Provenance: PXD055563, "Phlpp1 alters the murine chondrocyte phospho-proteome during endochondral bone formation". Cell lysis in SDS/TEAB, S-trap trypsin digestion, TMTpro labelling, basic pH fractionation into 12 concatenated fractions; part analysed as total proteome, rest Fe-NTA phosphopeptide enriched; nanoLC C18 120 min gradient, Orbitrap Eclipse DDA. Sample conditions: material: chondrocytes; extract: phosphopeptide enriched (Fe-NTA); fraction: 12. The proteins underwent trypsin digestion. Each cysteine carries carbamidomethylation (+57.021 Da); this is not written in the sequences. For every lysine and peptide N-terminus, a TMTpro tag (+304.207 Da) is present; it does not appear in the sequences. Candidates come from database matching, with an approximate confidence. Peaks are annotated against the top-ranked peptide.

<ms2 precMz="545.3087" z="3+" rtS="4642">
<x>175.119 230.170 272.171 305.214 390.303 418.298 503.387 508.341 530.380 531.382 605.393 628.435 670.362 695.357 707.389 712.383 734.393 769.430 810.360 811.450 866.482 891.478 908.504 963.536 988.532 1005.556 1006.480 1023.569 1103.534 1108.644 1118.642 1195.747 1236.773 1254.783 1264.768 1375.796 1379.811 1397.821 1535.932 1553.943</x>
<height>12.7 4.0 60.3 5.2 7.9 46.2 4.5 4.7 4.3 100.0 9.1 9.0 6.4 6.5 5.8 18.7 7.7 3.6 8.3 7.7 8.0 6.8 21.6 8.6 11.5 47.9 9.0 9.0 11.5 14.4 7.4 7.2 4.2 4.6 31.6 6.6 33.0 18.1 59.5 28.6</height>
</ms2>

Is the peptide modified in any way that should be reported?
Yes. Modification entry: phosphorylation on S10.

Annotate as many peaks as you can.
175.119 is y1 | 272.171 is y2 | 810.360 is y7 | 1006.480 is y9 | 1103.534 is y10 | 418.298 is b1 | 531.382 is b2 | 628.435 is b3 | 1195.747 is b9 | 712.383 is y7-H3PO4 | 811.450 is y8-H3PO4 | 908.504 is y9-H3PO4 | 1005.556 is y10-H3PO4 | 1118.642 is y11-H3PO4 | 1264.768 is b10-H3PO4 | 390.303 is a1 | 503.387 is a2 | 305.214 is whole tag

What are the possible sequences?
- LLPPVGTGRS(ph)PR	confident, 98%

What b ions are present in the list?
b1, b2, b3 and b9.

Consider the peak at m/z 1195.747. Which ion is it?
Peak m/z 1195.747 -> b9: the first 9 residues (LLPPVGTGR), charge 1+.

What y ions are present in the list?
y1, y2, y7, y9 and y10.